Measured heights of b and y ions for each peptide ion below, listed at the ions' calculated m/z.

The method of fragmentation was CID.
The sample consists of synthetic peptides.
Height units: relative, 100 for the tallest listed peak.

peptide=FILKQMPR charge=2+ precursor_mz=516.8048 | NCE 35
175.119	5	y1
251.673	1	b4^2+
261.160	37	b2
266.139	1	y4^2+
272.172	14	y2
330.187	10	y5^2+
374.244	13	b3
381.223	1	b6^2+
386.729	77	y6^2+
403.212	23	y3
429.749	2	b7^2+
443.271	20	y7^2+
502.339	9	b4
531.271	76	y4
630.397	9	b5
659.366	63	y5
761.438	8	b6
772.450	100	y6
858.491	3	b7
885.534	2	y7

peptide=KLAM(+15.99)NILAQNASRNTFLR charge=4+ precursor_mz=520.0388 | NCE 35
157.115	1	b3^2+
175.119	1	y1
218.139	1	y3^2+
230.633	1	b4^2+
242.186	1	b2
268.663	1	y4^2+
287.655	3	b5^2+
288.203	3	y2
298.503	1	y7^3+
313.223	2	b3
322.182	5	y8^3+
344.197	35	b6^2+
360.197	1	y9^3+
400.739	26	b7^2+
402.883	6	y10^3+
426.562	7	y11^3+
435.271	6	y3
436.257	13	b8^2+
447.251	8	y7^2+
460.259	3	b4
464.257	9	y12^3+
482.770	9	y8^2+
500.286	12	b9^2+
501.951	10	y13^3+
536.319	2	y4
539.791	10	y9^2+
539.966	10	y14^3+
548.295	18	b15^3+
557.308	10	b10^2+
574.302	17	b5
588.977	2	y15^3+
592.826	5	b11^2+
597.317	2	b16^3+
603.821	22	y10^2+
612.656	5	y16^3+
636.342	2	b12^2+
639.339	40	y11^2+
650.351	10	y17^3+
650.362	10	y5
687.386	100	b6
695.881	93	y12^2+
714.393	2	b13^2+
752.423	1	y13^2+
771.414	2	b14^2+
800.470	5	b7
806.463	1	y6
809.445	1	y14^2+
821.938	1	b15^2+
871.507	2	b8
893.495	1	y7
895.473	1	b16^2+
964.532	1	y8
999.566	1	b9
1271.678	1	b12

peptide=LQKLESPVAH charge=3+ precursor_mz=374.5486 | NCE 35
156.077	23	y1
212.121	66	y4^2+
227.114	13	y2
242.150	32	b2
242.168	32	b4^2+
255.637	27	y5^2+
306.689	17	b5^2+
320.158	1	y6^2+
326.182	15	y3
350.205	42	b6^2+
370.245	1	b3
398.732	5	b7^2+
423.235	73	y4
440.748	100	y8^2+
448.266	4	b8^2+
483.329	10	b4
504.777	51	y9^2+
510.267	35	y5
612.372	10	b5
639.310	5	y6
699.404	11	b6
752.394	7	y7
895.525	1	b8

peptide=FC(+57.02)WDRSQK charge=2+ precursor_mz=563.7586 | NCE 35
259.656	1	y4^2+
275.171	1	y2
308.106	45	b2
362.203	8	y3
383.160	1	b5^2+
410.209	7	y6^2+
426.677	3	b6^2+
490.224	33	y7^2+
490.706	18	b7^2+
494.186	6	b3
518.305	79	y4
609.213	26	b4
633.331	21	y5
765.314	11	b5
819.411	100	y6
852.346	8	b6
979.441	4	y7
980.404	39	b7

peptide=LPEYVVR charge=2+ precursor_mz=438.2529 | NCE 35
175.119	3	y1
211.144	4	b2
268.663	1	y4^2+
274.187	3	y2
333.184	1	y5^2+
340.187	3	b3
373.256	4	y3
381.711	100	y6^2+
503.250	1	b4
536.319	10	y4
602.318	1	b5
665.362	19	y5
701.387	1	b6
762.414	10	y6

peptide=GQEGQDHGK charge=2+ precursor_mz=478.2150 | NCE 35
147.113	40	y1
186.087	53	b2
204.134	23	y2
315.130	52	b3
321.154	35	y6^2+
341.193	66	y3
372.151	8	b4
376.652	12	b7^2+
385.675	84	y7^2+
405.162	76	b8^2+
449.704	54	y8^2+
500.210	5	b5
615.237	15	b6
641.300	100	y6
752.296	47	b7
770.343	80	y7
809.317	26	b8

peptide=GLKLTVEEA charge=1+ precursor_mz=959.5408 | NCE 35
299.208	1	b3
348.140	1	y3
412.292	20	b4
447.209	1	y4
513.340	18	b5
548.256	2	y5
612.408	69	b6
661.340	7	y6
741.451	55	b7
789.435	23	y7
870.493	100	b8
902.519	1	y8

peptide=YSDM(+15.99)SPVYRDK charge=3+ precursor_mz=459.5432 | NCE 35
147.113	1	y1
251.103	8	b2
262.140	1	y2
291.156	1	y4^2+
366.130	1	b3
389.216	3	y6^2+
418.241	3	y3
432.732	15	y7^2+
506.250	18	y8^2+
513.165	1	b4
558.245	1	b9^2+
563.763	47	y9^2+
581.304	7	y4
600.197	1	b5
607.280	100	y10^2+
615.758	5	b10^2+
680.373	2	y5
697.250	1	b6
777.425	2	y6
796.318	1	b7
864.457	1	y7
959.382	1	b8
1011.493	1	y8

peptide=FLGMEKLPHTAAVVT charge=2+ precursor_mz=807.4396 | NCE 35
261.160	2	b2
318.181	4	b3
318.202	4	y3
389.239	1	y4
398.222	1	y8^2+
410.225	1	b7^2+
449.222	4	b4
460.277	1	y5
518.811	2	y10^2+
527.281	1	b9^2+
561.324	1	y6
578.264	5	b5
613.324	6	b11^2+
648.842	56	b12^2+
648.853	56	y12^2+
677.363	4	y13^2+
698.376	100	b13^2+
698.383	100	y7
706.359	4	b6
747.911	97	b14^2+
795.436	5	y8
819.443	13	b7
908.520	3	y9
916.496	1	b8
1036.615	6	y10
1053.555	4	b9
1154.603	3	b10
1165.658	7	y11
1225.640	3	b11
1296.677	2	b12
1296.698	2	y12
1353.719	1	y13
1395.745	1	b13
1494.814	1	b14

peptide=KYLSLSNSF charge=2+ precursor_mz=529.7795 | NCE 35
166.086	31	y1
253.118	26	y2
292.166	10	b2
303.186	2	b5^2+
367.161	14	y3
405.250	65	b3
447.240	56	b8^2+
454.193	64	y4
492.282	19	b4
567.277	17	y5
605.366	100	b5
654.309	62	y6
692.398	27	b6
767.393	11	y7
806.441	29	b7
893.473	75	b8
930.457	1	y8